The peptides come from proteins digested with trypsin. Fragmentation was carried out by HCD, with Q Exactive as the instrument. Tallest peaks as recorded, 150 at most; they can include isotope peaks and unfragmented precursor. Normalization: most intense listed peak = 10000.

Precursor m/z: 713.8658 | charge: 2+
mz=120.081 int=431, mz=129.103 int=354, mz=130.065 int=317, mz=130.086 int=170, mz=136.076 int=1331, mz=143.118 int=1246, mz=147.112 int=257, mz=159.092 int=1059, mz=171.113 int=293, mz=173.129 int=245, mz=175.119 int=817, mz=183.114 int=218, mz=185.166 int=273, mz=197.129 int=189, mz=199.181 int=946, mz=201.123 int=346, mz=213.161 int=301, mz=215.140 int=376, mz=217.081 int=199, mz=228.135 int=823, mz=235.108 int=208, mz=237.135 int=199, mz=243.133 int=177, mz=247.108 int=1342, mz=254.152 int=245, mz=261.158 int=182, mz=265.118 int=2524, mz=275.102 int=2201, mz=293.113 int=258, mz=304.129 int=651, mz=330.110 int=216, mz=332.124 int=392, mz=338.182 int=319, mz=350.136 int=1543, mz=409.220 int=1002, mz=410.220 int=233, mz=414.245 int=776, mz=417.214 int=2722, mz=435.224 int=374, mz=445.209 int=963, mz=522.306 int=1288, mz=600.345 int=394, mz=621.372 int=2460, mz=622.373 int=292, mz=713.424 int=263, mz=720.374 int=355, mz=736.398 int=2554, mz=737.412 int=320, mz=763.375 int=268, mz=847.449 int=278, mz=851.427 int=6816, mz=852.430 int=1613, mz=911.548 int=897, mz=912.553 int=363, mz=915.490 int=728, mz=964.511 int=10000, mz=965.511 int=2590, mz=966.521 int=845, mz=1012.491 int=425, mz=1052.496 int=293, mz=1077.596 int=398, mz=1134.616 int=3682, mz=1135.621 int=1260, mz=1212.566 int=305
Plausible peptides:
  EYGIIDDVLAYR 0.99
Modified residues: none
Calculated mass: 1425.7140 Da
Error: +2.1 ppm
Backbone bonds with an ion: 10 of 11
Observed mass: 1425.717 Da
Order not shown by the fragments: E1-Y2
Peak labels: y8 = 964.511; y7 = 851.427; y10 = 1134.616; y7-H2O(2+) = 417.214; y8 13C = 965.511; y6 = 736.398; a2 = 265.118; y5 = 621.372; b2-H2O = 275.102; y7 13C = 852.430; b3 = 350.136; Y immonium = 136.076; y4 = 522.306; y10 13C = 1135.621; internal-GI-CO = 143.118; y3 = 409.220; b4-H2O = 445.209; y8 13C2 = 966.521; y1 = 175.119; y9 = 1077.596; b3-H2O = 332.124; y2 = 338.182; internal-VL = 213.161; internal-GI = 171.113; y5 13C = 622.373; internal-VL-CO = 185.166; b2 = 293.113; y3 13C = 410.220; internal-AY = 235.108